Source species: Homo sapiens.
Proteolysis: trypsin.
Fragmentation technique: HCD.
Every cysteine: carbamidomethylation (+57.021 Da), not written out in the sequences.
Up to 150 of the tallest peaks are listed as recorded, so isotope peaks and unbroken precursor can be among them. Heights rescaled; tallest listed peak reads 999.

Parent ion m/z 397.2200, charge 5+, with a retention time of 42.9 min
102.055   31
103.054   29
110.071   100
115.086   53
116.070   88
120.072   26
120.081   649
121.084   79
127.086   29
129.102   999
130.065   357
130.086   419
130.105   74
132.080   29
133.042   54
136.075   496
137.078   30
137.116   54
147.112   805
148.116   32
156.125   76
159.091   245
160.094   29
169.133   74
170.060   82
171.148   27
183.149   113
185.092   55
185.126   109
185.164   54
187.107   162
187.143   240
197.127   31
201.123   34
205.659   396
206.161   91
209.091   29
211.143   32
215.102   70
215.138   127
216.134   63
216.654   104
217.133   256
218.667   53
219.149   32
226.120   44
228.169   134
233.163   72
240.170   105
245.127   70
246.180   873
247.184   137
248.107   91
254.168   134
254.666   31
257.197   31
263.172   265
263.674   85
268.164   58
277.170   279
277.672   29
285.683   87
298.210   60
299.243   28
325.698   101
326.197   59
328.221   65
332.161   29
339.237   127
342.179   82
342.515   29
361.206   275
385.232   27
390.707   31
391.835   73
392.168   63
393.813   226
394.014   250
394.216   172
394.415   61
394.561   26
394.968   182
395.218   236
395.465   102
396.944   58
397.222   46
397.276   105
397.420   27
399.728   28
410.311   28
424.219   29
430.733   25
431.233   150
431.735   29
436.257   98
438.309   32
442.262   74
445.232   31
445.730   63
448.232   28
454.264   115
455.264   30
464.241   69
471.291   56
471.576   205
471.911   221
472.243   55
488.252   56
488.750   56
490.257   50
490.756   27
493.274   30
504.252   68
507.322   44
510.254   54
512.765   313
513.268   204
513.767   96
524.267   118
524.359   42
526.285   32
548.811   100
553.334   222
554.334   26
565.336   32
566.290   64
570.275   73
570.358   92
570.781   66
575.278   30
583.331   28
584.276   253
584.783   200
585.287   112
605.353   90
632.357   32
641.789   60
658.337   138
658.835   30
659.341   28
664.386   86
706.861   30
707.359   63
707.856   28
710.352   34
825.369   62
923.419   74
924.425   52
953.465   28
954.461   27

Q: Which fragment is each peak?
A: 147.112 y1; 246.180 y2; 361.206 y3; 524.267 y4; 710.352 y5; 825.369 y6; 953.465 y7; 658.337 y10++; 706.861 y11++; 471.576 y11+++; 257.197 b2; 129.102 b2++; 228.169 b4++; 570.358 b5; 285.683 b5++; 130.086 y1-NH3; 240.170 b2-NH3; 339.237 b3-NH3; 438.309 b4-NH3; 553.334 b5-NH3; 277.170 b5-NH3++; 325.698 b6-NH3++; 393.813 precursor-NH3^5; 397.222 precursor^5; 187.107 int(VD-CO); 215.102 int(VD); 216.134 int(SK); 217.133 int(PF-CO); 245.127 int(PF); 332.161 int(PFS); 442.262 int(KVVD); 120.081 imm(F); 136.075 imm(Y); 159.091 imm(W); 121.084 imm(F) isotope; 137.078 imm(Y) isotope; 148.116 y1 isotope; 160.094 imm(W) isotope; 247.184 y2 isotope; 277.672 b5-NH3++ isotope; 326.197 b6-NH3++ isotope; 394.014 precursor-NH3^5 isotope; 394.216 precursor-NH3^5 2nd isotope; 394.415 precursor-NH3^5 3rd isotope; 397.420 precursor^5 isotope; 471.911 y11+++ isotope; 472.243 y11+++ 2nd isotope; 554.334 b5-NH3 isotope; 658.835 y10++ isotope; 659.341 y10++ 2nd isotope; 954.461 y7 isotope

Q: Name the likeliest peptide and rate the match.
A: KKVVDPFSKKDWYDVK, probability 0.99